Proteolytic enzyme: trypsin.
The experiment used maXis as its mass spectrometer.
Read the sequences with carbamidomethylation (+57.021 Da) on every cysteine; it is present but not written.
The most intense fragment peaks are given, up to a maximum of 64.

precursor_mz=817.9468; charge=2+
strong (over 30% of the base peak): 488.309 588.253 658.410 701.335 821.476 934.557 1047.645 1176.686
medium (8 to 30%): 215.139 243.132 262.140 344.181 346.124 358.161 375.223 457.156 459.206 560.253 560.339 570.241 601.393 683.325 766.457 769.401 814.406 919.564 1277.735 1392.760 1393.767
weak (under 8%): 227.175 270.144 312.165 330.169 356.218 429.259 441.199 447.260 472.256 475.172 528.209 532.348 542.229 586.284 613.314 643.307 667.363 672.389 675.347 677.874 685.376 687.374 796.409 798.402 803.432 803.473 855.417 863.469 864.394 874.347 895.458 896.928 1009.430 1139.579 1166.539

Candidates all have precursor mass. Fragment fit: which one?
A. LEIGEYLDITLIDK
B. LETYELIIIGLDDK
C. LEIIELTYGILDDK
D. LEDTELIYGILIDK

Candidate D: LEDTELIYGILIDK. Matching the b and y ions to the spectrum gives 6 for A, 4 for B, 4 for C and 16 for D.

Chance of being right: 99%
Explained peaks: 821.48 (y7) | 934.56 (y8) | 1047.65 (y9) | 658.41 (y6) | 701.34 (b6) | 1176.69 (y10) | 588.25 (b5) | 488.31 (y4) | 570.24 (b5-H2O) | 358.16 (b3) | 243.13 (b2) | 1393.77 (y12 isotope) | 459.21 (b4) | 683.33 (b6-H2O) | 375.22 (y3) | 1392.76 (y12) | 262.14 (y2) | 601.39 (y5) | 346.12 (internal EDT) | 215.14 (a2) | 1277.74 (y11) | 560.25 (a5) | 344.18 (internal TEL) | 796.41 (b7-H2O) | 803.47 (y7-H2O) | 447.26 (internal LIYG) | 356.22 (internal ELI) | 441.20 (b4-H2O) | 227.18 (internal LI) | 330.17 (a3)